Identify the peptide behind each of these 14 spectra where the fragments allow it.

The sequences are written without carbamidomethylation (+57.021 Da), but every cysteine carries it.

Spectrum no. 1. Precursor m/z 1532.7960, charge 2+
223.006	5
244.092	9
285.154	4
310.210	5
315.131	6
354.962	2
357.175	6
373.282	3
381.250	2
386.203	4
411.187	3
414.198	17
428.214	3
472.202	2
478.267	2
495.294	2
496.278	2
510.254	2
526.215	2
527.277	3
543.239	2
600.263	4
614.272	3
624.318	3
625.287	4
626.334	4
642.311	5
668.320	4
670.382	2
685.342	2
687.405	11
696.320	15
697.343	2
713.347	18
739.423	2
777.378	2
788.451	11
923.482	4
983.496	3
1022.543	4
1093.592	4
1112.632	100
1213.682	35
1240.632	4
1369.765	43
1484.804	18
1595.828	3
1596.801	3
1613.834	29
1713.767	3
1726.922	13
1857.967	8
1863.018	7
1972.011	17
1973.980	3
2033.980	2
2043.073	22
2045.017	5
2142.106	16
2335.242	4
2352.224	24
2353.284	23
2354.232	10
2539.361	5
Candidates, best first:
  VANEIDAPLVANMIEDGVTPNLTGQELLK - 99%
Modified residues: none | Formula: C133H222N34O46S | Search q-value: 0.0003
Fragment assignments: int. NE at 244.092 | b3 at 285.154 | int. ANE at 315.131 | int. NEI at 357.175 | y3 at 373.282 | int. APLV at 381.250 | a4 at 386.203 | b4 at 414.198 | int. ANEI at 428.214 | int. NEID at 472.202 | int. PLVAN at 495.294 | b5-NH3 at 510.254 | b5 at 527.277 | b6-NH3 at 625.287 | int. PLVANM at 626.334 | b6 at 642.311 | y6-NH3 at 670.382 | y6 at 687.405 | b7-NH3 at 696.320 | b7 at 713.347 | y7 at 788.451 | b9 at 923.482 | b10 at 1022.543 | b11 at 1093.592 | y10 at 1112.632 | y11 at 1213.682 | y13 at 1369.765 | y14 at 1484.804 | y15-H2O at 1595.828 | y15-NH3 at 1596.801 | y15 at 1613.834 | y16 at 1726.922 | y17 at 1857.967 | y18 at 1972.011 | y19 at 2043.073 | y20 at 2142.106 | y22-NH3 at 2335.242 | y22 at 2352.224

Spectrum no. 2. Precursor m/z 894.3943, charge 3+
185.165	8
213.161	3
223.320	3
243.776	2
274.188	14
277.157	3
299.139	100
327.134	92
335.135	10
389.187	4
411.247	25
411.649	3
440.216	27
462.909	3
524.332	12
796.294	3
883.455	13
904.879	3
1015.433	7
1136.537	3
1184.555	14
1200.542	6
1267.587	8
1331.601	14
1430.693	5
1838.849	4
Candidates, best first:
  YYLVNGYADQYM(ox)GEDNNMLHVR - 85%
  something else - 15%
Modified residues: oxidation on M12 | Formula: C117H169N31O38S2 | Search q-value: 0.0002
Fragment assignments: int. LV-CO at 185.165 | int. LV at 213.161 | y2 at 274.188 | int. YL at 277.157 | a2 at 299.139 | b2 at 327.134 | int. NGY at 335.135 | y3 at 411.247 | b3 at 440.216 | y4 at 524.332 | y7 at 883.455 | y15(2+) at 904.879 | y10 at 1184.555 | y11-CH4SO at 1267.587 | y11 at 1331.601

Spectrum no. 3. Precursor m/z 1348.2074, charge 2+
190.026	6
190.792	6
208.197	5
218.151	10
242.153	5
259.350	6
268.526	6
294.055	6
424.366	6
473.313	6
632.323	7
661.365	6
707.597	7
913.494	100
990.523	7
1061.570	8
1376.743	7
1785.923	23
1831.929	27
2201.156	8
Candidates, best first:
  FFKPNYIANLTSSWIPALDAVEAK - 60%
  something else - 40%
Fragment assignments: y2 at 218.151 | y6 at 632.323 | y9 at 913.494 | y17 at 1785.923

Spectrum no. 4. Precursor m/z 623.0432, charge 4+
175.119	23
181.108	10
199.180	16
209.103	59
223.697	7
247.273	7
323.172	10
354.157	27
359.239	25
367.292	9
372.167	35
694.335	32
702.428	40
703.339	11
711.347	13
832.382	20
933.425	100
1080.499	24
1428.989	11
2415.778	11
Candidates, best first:
  HAYPNKIEDGFHFTEDNDAIR - 90%
Modified residues: none | Formula: C110H157N31O36 | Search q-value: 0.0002
Fragment assignments: y1 at 175.119 | a2 at 181.108 | b2 at 209.103 | b3-H2O at 354.157 | y3 at 359.239 | b3 at 372.167 | b6-NH3 at 694.335 | y6 at 703.339 | b6 at 711.347 | y7 at 832.382 | y8 at 933.425 | y9 at 1080.499

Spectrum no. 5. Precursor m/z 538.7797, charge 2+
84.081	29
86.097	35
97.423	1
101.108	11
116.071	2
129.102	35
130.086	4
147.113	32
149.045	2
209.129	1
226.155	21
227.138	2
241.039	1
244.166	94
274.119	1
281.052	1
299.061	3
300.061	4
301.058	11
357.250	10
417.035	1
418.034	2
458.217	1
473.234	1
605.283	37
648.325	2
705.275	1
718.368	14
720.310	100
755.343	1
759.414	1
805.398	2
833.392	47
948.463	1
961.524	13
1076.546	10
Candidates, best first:
  DWRFDIPK - 99%
Modified residues: none | Formula: C51H73N13O13 | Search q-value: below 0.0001
Fragment assignments: imm. K-NH3 at 84.081 | imm. L/I at 86.097 | imm. K at 101.108 | y1-H2O at 129.102 | y1-NH3 at 130.086 | y1 at 147.113 | y2-H2O at 226.155 | y2-NH3 at 227.138 | y2 at 244.166 | a2 at 274.119 | y3 at 357.250 | b3 at 458.217 | b4 at 605.283 | b5 at 720.310 | a6 at 805.398 | b6 at 833.392 | y7 at 961.524 | precursor at 1076.546

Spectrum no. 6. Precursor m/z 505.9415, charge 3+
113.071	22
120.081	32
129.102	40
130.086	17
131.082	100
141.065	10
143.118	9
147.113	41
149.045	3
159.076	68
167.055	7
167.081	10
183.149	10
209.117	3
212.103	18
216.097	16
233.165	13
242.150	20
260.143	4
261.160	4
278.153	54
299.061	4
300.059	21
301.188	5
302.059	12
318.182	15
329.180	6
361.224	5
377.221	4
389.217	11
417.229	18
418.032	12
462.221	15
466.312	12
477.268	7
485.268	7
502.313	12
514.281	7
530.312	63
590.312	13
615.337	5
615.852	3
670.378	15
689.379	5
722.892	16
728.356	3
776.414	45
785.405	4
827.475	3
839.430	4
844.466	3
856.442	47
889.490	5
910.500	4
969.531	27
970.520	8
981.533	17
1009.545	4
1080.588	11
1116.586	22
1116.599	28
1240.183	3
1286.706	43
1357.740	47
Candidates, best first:
  ASAGLFIADRHVMK - 99%
Modified residues: none | Formula: C67H110N20O18S | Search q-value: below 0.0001
Fragment assignments: imm. F at 120.081 | y1-H2O at 129.102 | y1-NH3 at 130.086 | a2 at 131.082 | b2-H2O at 141.065 | y1 at 147.113 | b2 at 159.076 | b3-H2O at 212.103 | int. SAG at 216.097 | int. LF-CO at 233.165 | int. AGL at 242.150 | y2-H2O at 260.143 | int. LF at 261.160 | y2 at 278.153 | int. GLF at 318.182 | int. SAGL at 329.180 | y3 at 377.221 | int. AGLF at 389.217 | y8(2+) at 485.268 | y4 at 514.281 | y10(2+) at 615.337 | y5 at 670.378 | y13(2+) at 722.892 | y6 at 785.405 | y7 at 856.442 | y8 at 969.531 | y9 at 1116.599 | y11 at 1286.706 | y12 at 1357.740

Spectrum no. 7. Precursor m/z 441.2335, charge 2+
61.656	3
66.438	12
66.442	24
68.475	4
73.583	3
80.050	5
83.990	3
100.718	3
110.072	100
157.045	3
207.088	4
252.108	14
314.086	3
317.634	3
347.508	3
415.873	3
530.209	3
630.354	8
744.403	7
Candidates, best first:
  HNALEAAR - 90%
Modified residues: none | Formula: C36H60N14O12 | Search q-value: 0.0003
Fragment assignments: imm. H at 110.072 | b2 at 252.108 | y6 at 630.354 | y7 at 744.403

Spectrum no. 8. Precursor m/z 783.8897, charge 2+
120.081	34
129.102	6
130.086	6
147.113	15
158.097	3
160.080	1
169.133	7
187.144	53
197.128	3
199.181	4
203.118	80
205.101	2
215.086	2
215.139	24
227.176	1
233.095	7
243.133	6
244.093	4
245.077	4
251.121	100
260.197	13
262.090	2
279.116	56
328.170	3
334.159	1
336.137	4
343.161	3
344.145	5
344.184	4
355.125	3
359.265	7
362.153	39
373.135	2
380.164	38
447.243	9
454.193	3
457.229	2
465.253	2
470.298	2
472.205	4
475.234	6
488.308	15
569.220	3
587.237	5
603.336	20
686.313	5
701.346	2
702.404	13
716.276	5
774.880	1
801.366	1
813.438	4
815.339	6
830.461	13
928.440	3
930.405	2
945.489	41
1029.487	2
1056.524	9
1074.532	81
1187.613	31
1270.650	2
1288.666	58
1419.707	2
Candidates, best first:
  FMTIEDQVDEVLK - 99%
Modified residues: none | Formula: C69H111N15O24S | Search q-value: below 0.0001
Fragment assignments: imm. F at 120.081 | y1-H2O at 129.102 | y1-NH3 at 130.086 | y1 at 147.113 | int. TI-CO at 187.144 | int. TI-H2O at 197.128 | int. MT-CO at 205.101 | int. MT-H2O at 215.086 | int. TI at 215.139 | int. MT at 233.095 | int. IE at 243.133 | int. DQ at 244.093 | int. ED at 245.077 | a2 at 251.121 | y2 at 260.197 | b2 at 279.116 | int. DQV at 343.161 | int. VDE at 344.145 | int. TIE at 344.184 | int. EDQ-H2O at 355.125 | y3 at 359.265 | b3-H2O at 362.153 | int. EDQ at 373.135 | b3 at 380.164 | int. DEVL at 457.229 | y4-H2O at 470.298 | int. EDQV at 472.205 | b4-H2O at 475.234 | y4 at 488.308 | y5 at 603.336 | y12-H2O(2+) at 701.346 | y6 at 702.404 | precursor-H2O(2+) at 774.880 | y7-NH3 at 813.438 | y7 at 830.461 | y8 at 945.489 | y9-H2O at 1056.524 | y9 at 1074.532 | y10 at 1187.613 | y11-H2O at 1270.650 | y11 at 1288.666 | y12 at 1419.707

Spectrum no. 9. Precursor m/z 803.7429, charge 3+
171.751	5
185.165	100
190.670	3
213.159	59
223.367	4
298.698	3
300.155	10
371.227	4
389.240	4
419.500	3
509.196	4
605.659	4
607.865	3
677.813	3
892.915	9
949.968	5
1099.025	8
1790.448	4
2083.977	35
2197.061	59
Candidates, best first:
  VILGEIEDEEKGHKQAEDELK - 60%
  something else - 40%
Fragment assignments: a2 at 185.165 | b2 at 213.159 | int. LGE at 300.155 | y3-H2O at 371.227 | y3 at 389.240 | y15(2+) at 892.915 | y19(2+) at 1099.025 | y18 at 2083.977 | y19 at 2197.061

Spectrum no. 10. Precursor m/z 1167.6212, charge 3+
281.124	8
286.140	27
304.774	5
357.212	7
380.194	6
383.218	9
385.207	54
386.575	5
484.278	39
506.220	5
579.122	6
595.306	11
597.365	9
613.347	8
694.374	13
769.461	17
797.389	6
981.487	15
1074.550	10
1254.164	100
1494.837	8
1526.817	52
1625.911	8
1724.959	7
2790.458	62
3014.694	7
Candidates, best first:
  GDLVVLNPSVPPGTSEDVVVPILEKESGGLQAER - 90%
Modified residues: none | Formula: C153H254N40O53 | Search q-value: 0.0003
Fragment assignments: b3 at 286.140 | a4 at 357.212 | b4 at 385.207 | b5 at 484.278 | b6 at 597.365 | b7-NH3 at 694.374 | y10 at 1074.550 | y24(2+) at 1254.164 | y14 at 1526.817 | y15 at 1625.911 | y16 at 1724.959 | y27 at 2790.458

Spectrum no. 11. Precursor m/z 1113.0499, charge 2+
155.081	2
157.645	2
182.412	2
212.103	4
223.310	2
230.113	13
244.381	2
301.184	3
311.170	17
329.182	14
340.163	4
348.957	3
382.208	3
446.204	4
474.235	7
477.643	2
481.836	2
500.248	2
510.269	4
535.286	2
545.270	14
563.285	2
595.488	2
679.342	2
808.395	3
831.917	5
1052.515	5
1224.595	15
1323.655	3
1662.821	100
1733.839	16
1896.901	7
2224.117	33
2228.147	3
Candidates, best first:
  GATVYAPGNAVATMIESMAKDK - 90%
Modified residues: none | Formula: C95H157N25O32S2 | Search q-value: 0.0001
Fragment assignments: int. PG at 155.081 | b3-H2O at 212.103 | b3 at 230.113 | a4 at 301.184 | b4-H2O at 311.170 | b4 at 329.182 | int. APGN at 340.163 | int. MAKD at 446.204 | b5-H2O at 474.235 | int. PGNAVA at 510.269 | a6 at 535.286 | b6-H2O at 545.270 | b6 at 563.285 | y6 at 679.342 | y7 at 808.395 | y16(2+) at 831.917 | y9 at 1052.515 | y11 at 1224.595 | y12 at 1323.655 | y16 at 1662.821 | y17 at 1733.839 | y18 at 1896.901

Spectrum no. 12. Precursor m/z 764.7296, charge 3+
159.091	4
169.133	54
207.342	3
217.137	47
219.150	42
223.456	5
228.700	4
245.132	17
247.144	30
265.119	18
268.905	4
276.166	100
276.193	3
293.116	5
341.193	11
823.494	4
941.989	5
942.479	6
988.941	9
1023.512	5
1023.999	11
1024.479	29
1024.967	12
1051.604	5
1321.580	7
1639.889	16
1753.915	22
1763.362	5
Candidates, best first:
  VFYENGGQAVVIGNTRPVDTR - 90%
Modified residues: none | Formula: C100H158N30O32 | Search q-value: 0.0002
Fragment assignments: a2 at 219.150 | b2 at 247.144 | y2 at 276.166 | y18(2+) at 941.989 | b18-H2O(2+) at 942.479 | y19(2+) at 1023.512 | y16 at 1639.889 | y17 at 1753.915

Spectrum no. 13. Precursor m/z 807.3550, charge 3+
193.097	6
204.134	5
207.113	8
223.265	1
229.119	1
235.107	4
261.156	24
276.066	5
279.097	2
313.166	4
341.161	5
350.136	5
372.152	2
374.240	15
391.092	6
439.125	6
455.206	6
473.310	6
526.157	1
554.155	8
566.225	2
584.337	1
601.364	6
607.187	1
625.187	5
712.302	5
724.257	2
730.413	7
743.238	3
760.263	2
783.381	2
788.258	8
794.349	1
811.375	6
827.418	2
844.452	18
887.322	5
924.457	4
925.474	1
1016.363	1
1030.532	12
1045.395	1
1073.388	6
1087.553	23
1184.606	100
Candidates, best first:
  AYDCDYVEGYPGWNEQVLGGK - 99%
Modified residues: only the fixed ones | Formula: C108H150N26O36S | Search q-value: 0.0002
Fragment assignments: y2 at 204.134 | a2 at 207.113 | int. VE at 229.119 | b2 at 235.107 | y3 at 261.156 | int. DC at 276.066 | int. YD at 279.097 | int. PGW at 341.161 | b3 at 350.136 | int. NEQ at 372.152 | y4 at 374.240 | int. DCD at 391.092 | int. YDC at 439.125 | int. PGWN at 455.206 | y5 at 473.310 | int. YDCD at 554.155 | y6-NH3 at 584.337 | y6 at 601.364 | b5-H2O at 607.187 | b5 at 625.187 | int. PGWNEQ at 712.302 | y7 at 730.413 | a6 at 760.263 | b6 at 788.258 | y8-NH3 at 827.418 | y8 at 844.452 | b7 at 887.322 | b8 at 1016.363 | y9 at 1030.532 | a9 at 1045.395 | b9 at 1073.388 | y10 at 1087.553 | y11 at 1184.606

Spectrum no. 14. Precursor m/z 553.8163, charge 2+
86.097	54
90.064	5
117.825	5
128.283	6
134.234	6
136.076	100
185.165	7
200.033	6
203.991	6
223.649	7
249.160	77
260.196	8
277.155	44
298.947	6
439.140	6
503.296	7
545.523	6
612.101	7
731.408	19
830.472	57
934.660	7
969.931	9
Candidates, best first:
  YLVLDGWIK - 99%
Modified residues: none | Formula: C55H83N11O13 | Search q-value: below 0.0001
Fragment assignments: imm. L/I at 86.097 | imm. Y at 136.076 | a2 at 249.160 | y2 at 260.196 | b2 at 277.155 | y4 at 503.296 | y6 at 731.408 | y7 at 830.472

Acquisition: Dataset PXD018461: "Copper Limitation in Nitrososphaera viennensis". organism=Nitrososphaera viennensis EN76. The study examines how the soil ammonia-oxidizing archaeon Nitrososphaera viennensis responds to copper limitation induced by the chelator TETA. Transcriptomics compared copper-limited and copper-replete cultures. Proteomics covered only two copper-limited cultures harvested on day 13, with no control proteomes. Protease used: trypsin. Instrument of acquisition: Q Exactive Plus. The software merged each recognised isotope cluster into one peak at charge 1.